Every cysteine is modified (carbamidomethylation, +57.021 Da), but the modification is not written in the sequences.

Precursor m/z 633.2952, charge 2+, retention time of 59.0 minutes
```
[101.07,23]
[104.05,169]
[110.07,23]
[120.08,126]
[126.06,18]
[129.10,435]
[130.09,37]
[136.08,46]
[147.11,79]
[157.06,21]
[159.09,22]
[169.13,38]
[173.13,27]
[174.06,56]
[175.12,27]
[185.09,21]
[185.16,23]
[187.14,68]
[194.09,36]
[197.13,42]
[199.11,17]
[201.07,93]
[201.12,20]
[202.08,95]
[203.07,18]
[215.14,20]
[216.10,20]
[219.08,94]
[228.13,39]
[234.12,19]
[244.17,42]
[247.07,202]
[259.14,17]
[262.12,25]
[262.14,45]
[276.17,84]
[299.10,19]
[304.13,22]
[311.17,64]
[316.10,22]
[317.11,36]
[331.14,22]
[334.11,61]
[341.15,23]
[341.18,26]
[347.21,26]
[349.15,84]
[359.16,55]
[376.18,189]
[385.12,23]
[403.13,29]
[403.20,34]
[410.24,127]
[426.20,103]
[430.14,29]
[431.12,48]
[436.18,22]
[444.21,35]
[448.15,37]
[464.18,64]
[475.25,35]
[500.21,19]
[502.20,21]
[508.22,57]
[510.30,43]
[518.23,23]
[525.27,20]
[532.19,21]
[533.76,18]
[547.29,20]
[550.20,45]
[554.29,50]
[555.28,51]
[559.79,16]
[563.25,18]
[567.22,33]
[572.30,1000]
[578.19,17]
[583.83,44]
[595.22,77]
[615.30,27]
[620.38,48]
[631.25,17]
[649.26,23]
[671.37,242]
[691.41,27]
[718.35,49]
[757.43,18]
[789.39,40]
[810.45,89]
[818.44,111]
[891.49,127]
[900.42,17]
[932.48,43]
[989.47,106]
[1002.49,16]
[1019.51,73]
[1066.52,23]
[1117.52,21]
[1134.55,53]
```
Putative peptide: MDSNFVPVNDK
Estimated confidence: 99%
Alternative assignments: nothing close
Monoisotopic mass: 1264.5758 Da | Explained intensity: 68% | Protein match: Alpha-2-macroglobulin-like protein 1 (A2ML1, A8K2U0) | Position in protein: 144-154 | Protein's organism: Homo sapiens | Precursor neutral mass: 1264.576 Da | Residues the ladder does not order: none
Peak assignments: 572.30 = y5+, 129.10 = y1-H2O+, 671.37 = y6+, 247.07 = b2+, 376.18 = y3+, 104.05 = M immonium, 410.24 = internal VPVN, 120.08 = F immonium, 818.44 = y7+, 426.20 = internal PVND, 202.08 = internal SN, 219.08 = a2+, 349.15 = internal SNF, 147.11 = y1+, 595.22 = b5+, 1019.51 = y9+, 311.17 = internal PVN, 464.18 = internal DSNF, 334.11 = b3+, 359.16 = y3-NH3+, 1134.55 = y10+, 555.28 = y5-NH3+, 554.29 = y5-H2O+, 431.12 = b4-NH3+, 262.14 = y2+, 932.48 = y8+, 197.13 = internal VP, 169.13 = internal VP-CO, 448.15 = b4+, 130.09 = y1-NH3+, 317.11 = internal DSN, 475.25 = y4+, 567.22 = a5+, 430.14 = b4-H2O+, 262.12 = internal NF, 331.14 = internal SNF-H2O, 316.10 = b3-H2O+, 1117.52 = y10-NH3+, 234.12 = internal NF-CO, 299.10 = internal DSN-H2O, 203.07 = internal DS, 578.19 = b5-NH3+, 1002.49 = y9-NH3+

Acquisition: Source species: Homo sapiens. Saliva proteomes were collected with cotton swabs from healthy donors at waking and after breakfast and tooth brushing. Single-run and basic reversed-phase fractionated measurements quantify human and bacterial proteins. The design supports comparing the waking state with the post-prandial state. Recorded for this sample: material: saliva; clinical group: healthy; fraction: 1. The data were collected using HCD fragmentation.